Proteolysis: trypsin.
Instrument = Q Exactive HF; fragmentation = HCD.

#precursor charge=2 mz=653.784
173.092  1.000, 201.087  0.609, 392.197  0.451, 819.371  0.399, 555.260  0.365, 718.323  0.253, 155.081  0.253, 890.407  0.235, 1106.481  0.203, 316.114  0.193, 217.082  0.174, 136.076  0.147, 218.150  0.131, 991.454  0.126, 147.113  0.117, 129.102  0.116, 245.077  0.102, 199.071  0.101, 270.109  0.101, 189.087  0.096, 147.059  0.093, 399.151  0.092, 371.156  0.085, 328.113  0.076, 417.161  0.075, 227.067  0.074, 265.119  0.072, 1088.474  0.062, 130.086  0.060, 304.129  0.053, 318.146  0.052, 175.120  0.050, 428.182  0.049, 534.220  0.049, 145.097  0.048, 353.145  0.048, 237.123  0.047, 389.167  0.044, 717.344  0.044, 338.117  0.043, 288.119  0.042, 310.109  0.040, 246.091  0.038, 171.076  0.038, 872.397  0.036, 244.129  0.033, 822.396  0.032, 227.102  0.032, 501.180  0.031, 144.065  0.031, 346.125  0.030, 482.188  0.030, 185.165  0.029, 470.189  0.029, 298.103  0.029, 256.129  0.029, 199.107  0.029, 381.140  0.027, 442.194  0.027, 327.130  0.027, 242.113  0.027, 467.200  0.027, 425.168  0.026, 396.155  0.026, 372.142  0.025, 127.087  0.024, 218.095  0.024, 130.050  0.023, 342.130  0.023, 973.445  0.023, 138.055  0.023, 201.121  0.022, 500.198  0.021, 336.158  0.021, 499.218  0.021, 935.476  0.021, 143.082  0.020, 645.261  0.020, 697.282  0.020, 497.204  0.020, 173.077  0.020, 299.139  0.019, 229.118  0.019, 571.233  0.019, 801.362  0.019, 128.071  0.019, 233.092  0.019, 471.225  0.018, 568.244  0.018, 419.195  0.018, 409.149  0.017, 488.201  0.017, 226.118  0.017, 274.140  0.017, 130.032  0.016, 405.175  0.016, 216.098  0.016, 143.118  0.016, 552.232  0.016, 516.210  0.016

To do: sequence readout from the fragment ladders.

For the precursor at m/z 653.784 in charge state 2+, the neutral mass is 1305.553 Da.

y-ion ladder, read starting at the C-terminus, from H2O plus a proton (19.018):
y1 147.113: +128.095 = K
y2 218.150: +71.037 = A
y ion 392.197: +174.047 = a mass that would fit S + S
y ion 555.260: +163.063 = Y
y ion 718.323: +163.063 = Y
y ion 819.371: +101.048 = T
y ion 890.407: +71.036 = A
y ion 991.454: +101.047 = T
y ion 1106.481: +115.027 = D
Remaining mass between the last y ion and MH+: 200.08 = a gap (could be A + E, in either order)

The b ladder begins at 1.007 (a proton) and is read from the N-terminus:
b2 201.087: +200.080 = a gap (could be A + E, in either order)
b3 316.114: +115.027 = D
b4 417.161: +101.047 = T
b5 488.201: +71.040 = A

Result: [gap 200.080]DTATYY[gap 174.047]AK, incomplete where a mass is shown.

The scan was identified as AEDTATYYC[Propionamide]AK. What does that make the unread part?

200.080: AE, 200.080 by calculation
174.047: C[Propionamide], 174.046 by calculation
Whole peptide: calculated 1305.555 Da, measured 1305.553.

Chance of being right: 0.90
Ions assigned: 147.113 (y1), 218.150 (y2), 392.197 (y3), 555.260 (y4), 718.323 (y5), 819.371 (y6), 890.407 (y7), 991.454 (y8), 1106.481 (y9), 201.087 (b2), 316.114 (b3), 417.161 (b4), 488.201 (b5), 129.102 (y1-H2O), 130.086 (y1-NH3), 201.121 (y2-NH3), 801.362 (y6-H2O), 872.397 (y7-H2O), 973.445 (y8-H2O), 1088.474 (y9-H2O), 298.103 (b3-H2O), 399.151 (b4-H2O), 470.189 (b5-H2O), 571.233 (b6-H2O), 173.092 (a2), 288.119 (a3), 389.167 (a4), 189.087 (int DT-CO), 199.071 (int DT-H2O), 217.082 (int DT), 218.095 (int C[Propionamide]A-CO), 227.067 (int ED-H2O), 237.123 (int TY-CO), 245.077 (int ED), 246.091 (int C[Propionamide]A), 256.129 (int TAT-H2O), 265.119 (int TY), 274.140 (int TAT), 318.146 (int ATY-H2O), 328.113 (int EDT-H2O), 336.158 (int ATY), 338.117 (int YC[Propionamide]), 346.125 (int EDT), 428.182 (int TYY), 499.218 (int ATYY), 501.180 (int YYC[Propionamide]), 136.076 (imm. Y)